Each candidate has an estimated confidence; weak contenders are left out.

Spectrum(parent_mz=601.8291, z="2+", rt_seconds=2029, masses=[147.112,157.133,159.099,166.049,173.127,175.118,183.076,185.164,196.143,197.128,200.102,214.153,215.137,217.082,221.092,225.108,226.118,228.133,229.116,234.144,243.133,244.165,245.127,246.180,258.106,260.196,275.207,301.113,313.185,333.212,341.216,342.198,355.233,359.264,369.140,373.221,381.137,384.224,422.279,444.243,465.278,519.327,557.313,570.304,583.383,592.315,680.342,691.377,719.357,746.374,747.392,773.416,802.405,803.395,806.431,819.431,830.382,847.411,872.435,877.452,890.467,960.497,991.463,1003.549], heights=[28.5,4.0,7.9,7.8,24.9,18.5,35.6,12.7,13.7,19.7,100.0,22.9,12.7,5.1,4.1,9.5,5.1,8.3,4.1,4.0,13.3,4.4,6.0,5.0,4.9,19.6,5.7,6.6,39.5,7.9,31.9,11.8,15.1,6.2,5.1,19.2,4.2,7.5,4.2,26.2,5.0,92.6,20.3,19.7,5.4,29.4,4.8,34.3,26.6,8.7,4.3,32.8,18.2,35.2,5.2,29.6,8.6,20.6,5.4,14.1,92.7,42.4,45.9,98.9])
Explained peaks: 147.112 (y(1) +K) | 275.207 (y(2) +K) | 422.279 (y(3) +F) | 519.327 (y(4) +P) | 691.377 (y(6) +GD) | 819.431 (y(7) +Q) | 890.467 (y(8) +A) | 1003.549 (y(9) +L) | 200.102 (b(2) +AQ) | 313.185 (b(3) +L) | 384.224 (b(4) +A) | 802.405 (y(7)-NH3) | 557.313 (y(10)-H2O^2) | 183.076 (b(2)-NH3) | 245.127 (internal PF) | 301.113 (internal QGD) | 373.221 (internal PFK)
Rank 1: AQLAQGDPFKK
Posterior probability: 99%
Lower-ranked matches: none in contention
Modifications: none; Error: -1.6 ppm; Share of listed intensity explained: 49%; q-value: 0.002

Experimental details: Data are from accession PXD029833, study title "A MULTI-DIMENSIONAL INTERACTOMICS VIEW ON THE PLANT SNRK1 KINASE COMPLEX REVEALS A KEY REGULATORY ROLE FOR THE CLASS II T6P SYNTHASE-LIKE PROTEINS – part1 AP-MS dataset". The sample under study is from Arabidopsis thaliana. Proteins were subjected to digestion with trypsin.